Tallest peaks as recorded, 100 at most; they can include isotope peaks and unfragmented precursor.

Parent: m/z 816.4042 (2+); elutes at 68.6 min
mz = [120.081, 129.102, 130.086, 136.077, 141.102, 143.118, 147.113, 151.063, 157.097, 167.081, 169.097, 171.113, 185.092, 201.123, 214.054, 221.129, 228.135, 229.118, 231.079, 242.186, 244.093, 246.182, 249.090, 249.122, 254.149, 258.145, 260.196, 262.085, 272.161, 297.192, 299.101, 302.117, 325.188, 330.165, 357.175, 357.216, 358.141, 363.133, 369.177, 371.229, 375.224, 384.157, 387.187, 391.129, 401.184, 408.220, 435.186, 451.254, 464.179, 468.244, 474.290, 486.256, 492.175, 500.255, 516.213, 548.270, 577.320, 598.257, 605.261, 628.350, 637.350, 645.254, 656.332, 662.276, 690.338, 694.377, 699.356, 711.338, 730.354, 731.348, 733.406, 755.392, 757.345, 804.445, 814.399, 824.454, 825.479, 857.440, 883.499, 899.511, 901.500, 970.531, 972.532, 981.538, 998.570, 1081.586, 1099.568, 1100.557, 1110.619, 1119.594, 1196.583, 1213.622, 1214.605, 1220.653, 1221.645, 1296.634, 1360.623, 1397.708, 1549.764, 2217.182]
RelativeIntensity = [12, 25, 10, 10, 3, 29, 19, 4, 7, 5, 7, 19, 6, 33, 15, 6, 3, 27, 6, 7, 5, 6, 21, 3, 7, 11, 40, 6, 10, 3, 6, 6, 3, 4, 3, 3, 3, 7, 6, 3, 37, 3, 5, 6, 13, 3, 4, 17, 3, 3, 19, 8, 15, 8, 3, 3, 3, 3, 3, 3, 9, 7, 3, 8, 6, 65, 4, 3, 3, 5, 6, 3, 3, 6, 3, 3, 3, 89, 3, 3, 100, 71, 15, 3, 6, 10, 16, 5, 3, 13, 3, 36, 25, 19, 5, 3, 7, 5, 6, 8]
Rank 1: AVTM[Oxidation]NELYGYVDLK, near certain, 99%
Precursor mass error: +1.6 ppm | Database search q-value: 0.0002 | Taxon: Drosophila melanogaster | Precursor neutral mass: 1630.794 Da | Stretches of unproven order: A1-V2
Identified fragments:
m/z 129.10: y1-H2O
m/z 130.09: y1-NH3
m/z 136.08: immonium Y
m/z 143.12: a2
m/z 147.11: y1
m/z 171.11: b2
m/z 201.12: int(VT)
m/z 229.12: int(DL)
m/z 231.08: int(TM[Oxidation]-H2O)
m/z 242.19: y2-H2O
m/z 244.09: int(NE)
m/z 249.09: int(TM[Oxidation])
m/z 254.15: b3-H2O
m/z 260.20: y2
m/z 262.09: int(M[Oxidation]N)
m/z 272.16: b3
m/z 357.18: int(NEL)
m/z 357.22: y3-H2O
m/z 363.13: int(TM[Oxidation]N)
m/z 375.22: y3
m/z 384.16: int(YGY)
m/z 391.13: int(M[Oxidation]NE)
m/z 401.18: b4-H2O
m/z 435.19: int(GYVD)
m/z 474.29: y4
m/z 492.18: int(TM[Oxidation]NE)
m/z 516.21: b5-NH3
m/z 637.35: y5
m/z 645.25: b6-NH3
m/z 662.28: b6
m/z 694.38: y6
m/z 699.36: y12-CH4SO^2+
m/z 731.35: y12^2+
m/z 757.35: b7-H2O
m/z 857.44: y7
m/z 970.53: y8
m/z 1099.57: y9
m/z 1196.58: y10-NH3
m/z 1213.62: y10
m/z 1360.62: y11

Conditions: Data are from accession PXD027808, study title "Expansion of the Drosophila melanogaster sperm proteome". Source species: Drosophila melanogaster. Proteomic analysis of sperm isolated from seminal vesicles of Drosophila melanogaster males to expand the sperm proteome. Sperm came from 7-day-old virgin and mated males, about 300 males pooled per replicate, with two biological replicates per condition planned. The sample: strain: w1118; material: sperm from seminal vesicles; time: 7 days old; medium: cornmeal medium. The protease here was trypsin. MS used: Q Exactive.